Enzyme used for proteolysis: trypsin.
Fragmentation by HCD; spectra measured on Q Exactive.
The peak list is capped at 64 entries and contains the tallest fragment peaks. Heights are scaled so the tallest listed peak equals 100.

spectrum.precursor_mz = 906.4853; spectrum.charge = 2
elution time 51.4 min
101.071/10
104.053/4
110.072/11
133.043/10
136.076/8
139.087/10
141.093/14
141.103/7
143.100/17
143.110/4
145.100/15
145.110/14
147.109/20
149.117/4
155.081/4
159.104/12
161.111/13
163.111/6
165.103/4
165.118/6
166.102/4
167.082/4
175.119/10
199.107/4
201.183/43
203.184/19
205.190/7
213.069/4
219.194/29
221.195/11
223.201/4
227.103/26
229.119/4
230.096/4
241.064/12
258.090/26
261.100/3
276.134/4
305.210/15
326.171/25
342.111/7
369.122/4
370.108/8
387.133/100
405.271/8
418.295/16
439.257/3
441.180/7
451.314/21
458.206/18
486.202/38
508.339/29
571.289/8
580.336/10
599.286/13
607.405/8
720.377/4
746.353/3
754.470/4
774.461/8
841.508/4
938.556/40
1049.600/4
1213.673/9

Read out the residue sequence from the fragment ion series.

The neutral mass is 1810.956 Da for the 2+ precursor at m/z 906.4853.

From a start of water plus a proton (19.018), the y ions read from the C-terminal end:
y1 451.314: +432.296 = K(+304.21)
y2 508.339: +57.025 = G
y3 607.405: +99.066 = V
y4 754.470: +147.065 = F
y5 841.508: +87.038 = S
y6 938.556: +97.048 = P
y8 1213.673: +275.117 = a mass that would fit F + Q
MH+ - last y ion: 598.29 = a gap that this step does not resolve

b series, N-terminal end first, starting from the mass of a proton (1.007):
b2 258.090: +257.083 = a mass that would fit C(+57.02) + P, or E + Q
b3 387.133: +129.043 = E
b4 486.202: +99.069 = V
b5 599.286: +113.084 = L/I
b6 746.353: +147.067 = F

From b 746.353, y 938.556 and the neutral mass: 128.06 = Q

Putting the steps together: [257.083]EVLFQPSFVGK(+304.21). This is not a full sequence. Each L may be isoleucine.

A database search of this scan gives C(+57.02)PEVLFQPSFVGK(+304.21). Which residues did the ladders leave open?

C(+57.02)P accounts for the 257.083 gap (calc. 257.083).
The whole peptide comes to 1810.959 Da, against 1810.956 measured.

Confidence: near certain
Annotation:
- 451.314: y1 +K(+304.21)
- 508.339: y2 +G
- 607.405: y3 +V
- 754.470: y4 +F
- 841.508: y5 +S
- 938.556: y6 +P
- 1213.673: y8 +FQ
- 258.090: b2 +C(+57.02)P
- 387.133: b3 +E
- 486.202: b4 +V
- 599.286: b5 +L
- 746.353: b6 +F
- 1049.600: y7-NH3
- 369.122: b3-H2O
- 133.043: a1
- 230.096: a2
- 458.206: a4
- 571.289: a5
- 326.171: internal PEV
- 439.257: internal PEVL
- 101.071: immonium Q
- 305.210: whole tag